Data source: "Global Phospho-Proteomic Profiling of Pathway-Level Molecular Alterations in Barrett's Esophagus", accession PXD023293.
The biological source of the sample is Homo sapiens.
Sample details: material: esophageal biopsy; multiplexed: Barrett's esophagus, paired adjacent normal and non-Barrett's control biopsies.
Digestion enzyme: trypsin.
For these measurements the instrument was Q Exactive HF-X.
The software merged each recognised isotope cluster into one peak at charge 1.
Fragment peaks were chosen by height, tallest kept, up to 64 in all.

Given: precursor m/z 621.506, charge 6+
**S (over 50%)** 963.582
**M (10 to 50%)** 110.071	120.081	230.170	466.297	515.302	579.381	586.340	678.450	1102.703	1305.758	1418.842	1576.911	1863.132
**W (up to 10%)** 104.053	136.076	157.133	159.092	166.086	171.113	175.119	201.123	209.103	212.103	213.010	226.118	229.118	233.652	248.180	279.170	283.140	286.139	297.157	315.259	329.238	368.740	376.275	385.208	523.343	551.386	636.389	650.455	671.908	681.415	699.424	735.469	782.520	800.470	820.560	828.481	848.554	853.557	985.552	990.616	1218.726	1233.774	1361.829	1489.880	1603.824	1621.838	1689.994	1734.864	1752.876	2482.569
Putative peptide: [TMT6plex]-VADALTNAVAHVDDMPNALSALSDLHAHK[TMT6plex]LR (0.99)
Mods: a TMT 6/10/11-plex tag on the N-terminus and a TMT 6/10/11-plex tag on K29; Monoisotopic mass: 3722.9932 Da; Share of listed intensity explained: 34%; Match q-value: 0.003; Species: Homo sapiens; Measured neutral mass: 3722.992 Da; Residues whose order the peaks leave open: A2-D3, N7-A8, V9-D14, P16-A18, D24-L25, H28-L30
Ions assigned: y1 at 175.119; y4 at 782.520; y5 at 853.557; y6 at 990.616; y8 at 1218.726; y9 at 1305.758; y10 at 1418.842; y11 at 1489.880; y12 at 1576.911; y13 at 1689.994; b1 at 329.238; b3 at 515.302; b4 at 586.340; b5 at 699.424; b6 at 800.470; b8 at 985.552; b14 at 1621.838; b15 at 1752.876; b5-H2O at 681.415; b14-H2O at 1603.824; b15-H2O at 1734.864; PNA internal at 283.140; immonium M at 104.053; immonium H at 110.071; tag ion at 230.170